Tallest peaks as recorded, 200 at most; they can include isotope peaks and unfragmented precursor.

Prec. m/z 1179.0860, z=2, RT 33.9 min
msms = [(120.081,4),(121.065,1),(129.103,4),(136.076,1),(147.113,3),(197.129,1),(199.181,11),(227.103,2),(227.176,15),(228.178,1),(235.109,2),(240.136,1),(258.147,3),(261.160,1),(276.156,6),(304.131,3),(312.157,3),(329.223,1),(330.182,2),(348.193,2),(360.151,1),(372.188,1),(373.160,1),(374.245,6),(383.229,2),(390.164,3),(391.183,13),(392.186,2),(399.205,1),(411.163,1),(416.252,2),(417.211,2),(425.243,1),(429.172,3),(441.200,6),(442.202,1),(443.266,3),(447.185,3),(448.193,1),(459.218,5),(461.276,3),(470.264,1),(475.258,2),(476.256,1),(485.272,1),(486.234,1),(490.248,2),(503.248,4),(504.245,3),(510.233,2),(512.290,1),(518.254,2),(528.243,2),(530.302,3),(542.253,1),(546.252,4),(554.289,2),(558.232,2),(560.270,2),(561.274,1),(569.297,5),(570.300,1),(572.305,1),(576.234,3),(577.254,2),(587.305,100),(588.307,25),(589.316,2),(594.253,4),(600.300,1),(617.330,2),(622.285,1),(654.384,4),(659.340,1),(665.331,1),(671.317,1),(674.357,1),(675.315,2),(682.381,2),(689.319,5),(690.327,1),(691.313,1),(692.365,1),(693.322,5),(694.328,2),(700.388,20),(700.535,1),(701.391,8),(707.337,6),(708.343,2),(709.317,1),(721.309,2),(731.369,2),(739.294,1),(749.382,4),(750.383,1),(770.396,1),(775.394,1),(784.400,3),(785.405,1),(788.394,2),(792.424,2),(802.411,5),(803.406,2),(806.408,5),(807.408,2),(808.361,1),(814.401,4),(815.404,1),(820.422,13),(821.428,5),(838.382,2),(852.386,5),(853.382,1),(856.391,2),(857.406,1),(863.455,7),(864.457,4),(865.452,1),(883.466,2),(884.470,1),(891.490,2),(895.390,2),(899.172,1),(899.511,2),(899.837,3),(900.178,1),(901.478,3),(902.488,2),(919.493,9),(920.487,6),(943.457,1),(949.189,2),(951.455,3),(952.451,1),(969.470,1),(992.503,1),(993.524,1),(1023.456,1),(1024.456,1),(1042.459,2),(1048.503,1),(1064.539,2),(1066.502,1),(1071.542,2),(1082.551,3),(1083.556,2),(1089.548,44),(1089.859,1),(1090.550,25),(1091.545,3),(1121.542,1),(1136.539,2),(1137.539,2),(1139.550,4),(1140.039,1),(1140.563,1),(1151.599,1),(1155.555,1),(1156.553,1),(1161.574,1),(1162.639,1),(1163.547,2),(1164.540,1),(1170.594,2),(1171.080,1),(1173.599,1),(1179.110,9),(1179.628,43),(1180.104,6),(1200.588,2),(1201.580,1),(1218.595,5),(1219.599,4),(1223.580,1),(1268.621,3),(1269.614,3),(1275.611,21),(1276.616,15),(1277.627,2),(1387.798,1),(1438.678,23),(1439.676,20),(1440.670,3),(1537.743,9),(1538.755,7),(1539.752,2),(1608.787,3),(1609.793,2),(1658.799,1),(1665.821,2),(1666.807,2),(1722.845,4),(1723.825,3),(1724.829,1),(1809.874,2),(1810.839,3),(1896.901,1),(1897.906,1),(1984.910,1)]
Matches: {"IIFSSSGGAVYGEPEYLPVDEK": "high"}
Modified residues: none | Elemental formula: C108H161N23O36 | Intensity explained: 67% | Cleavages seen: 20 of 21 | From protein: UDP-glucose 4-epimerase related (MMP1090, Q6LYA1) | Residues: 121-142 | Order taken from the database: none
Assignments: 120.081 immonium F | 129.103 y1-H2O | 136.076 immonium Y | 147.113 y1 | 197.129 internal PV | 199.181 a2 | 227.103 internal EP | 227.176 b2 | 228.178 b2 iso1 | 235.109 internal FS | 258.147 y2-H2O | 261.160 internal IF | 276.156 y2 | 312.157 internal PVD | 330.182 internal IFS-H2O | 348.193 internal IFS | 374.245 b3 | 390.164 internal PEY | 391.183 y3 | 392.186 y3 iso1 | 425.243 internal LPVD | 441.200 internal PVDE | 442.202 internal PVDE iso1 | 443.266 b4-H2O | 447.185 internal YGEP | 461.276 b4 | 490.248 y4 | 503.248 internal PEYL | 530.302 b5-H2O | 569.297 y5-H2O | 570.300 y5-H2O iso1 | 587.305 y5 | 588.307 y5 iso1 | 589.316 y5 iso2 | 600.300 internal PEYLP | 617.330 b6-H2O | 674.357 b7-H2O | 682.381 y6-H2O | 692.365 b7 | 700.388 y6 | 701.391 y6 iso1 | 731.369 b8-H2O | 749.382 b8 | 750.383 b8 iso1 | 792.424 a9 | 802.411 b9-H2O | 820.422 b9 | 821.428 b9 iso1 | 863.455 y7 | 864.457 y7 iso1 | 891.490 a10 | 901.478 b10-H2O | 902.488 b10-H2O iso1 | 919.493 b10 | 992.503 y8 | 1064.539 b11-H2O | 1071.542 y9-H2O | 1082.551 b11 | 1083.556 b11 iso1 | 1089.548 y9 | 1090.550 y9 iso1 | 1091.545 y9 iso2 | 1200.588 y10-H2O | 1201.580 y10-H2O iso1 | 1218.595 y10 | 1219.599 y10 iso1 | 1268.621 b13 | 1269.614 b13 iso1 | 1275.611 y11 | 1276.616 y11 iso1 | 1277.627 y11 iso2 | 1438.678 y12 | 1439.676 y12 iso1 | 1440.670 y12 iso2 | 1537.743 y13 | 1538.755 y13 iso1 | 1539.752 y13 iso2 | 1608.787 y14 | 1609.793 y14 iso1 | 1665.821 y15 | 1722.845 y16 | 1809.874 y17 | 1896.901 y18 | 1897.906 y18 iso1

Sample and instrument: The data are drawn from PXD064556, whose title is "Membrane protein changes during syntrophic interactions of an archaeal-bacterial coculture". Species listed for the study: Nitratidesulfovibrio vulgaris str. Hildenborough and Methanococcus maripaludis S2. Sample details: treatment: monoculture; material: whole cells; medium: CCMA medium, anaerobic, 37 °C; time: stationary phase. Proteins were proteolysed with trypsin. Instrument: Orbitrap Exploris 480 (fragmentation by HCD).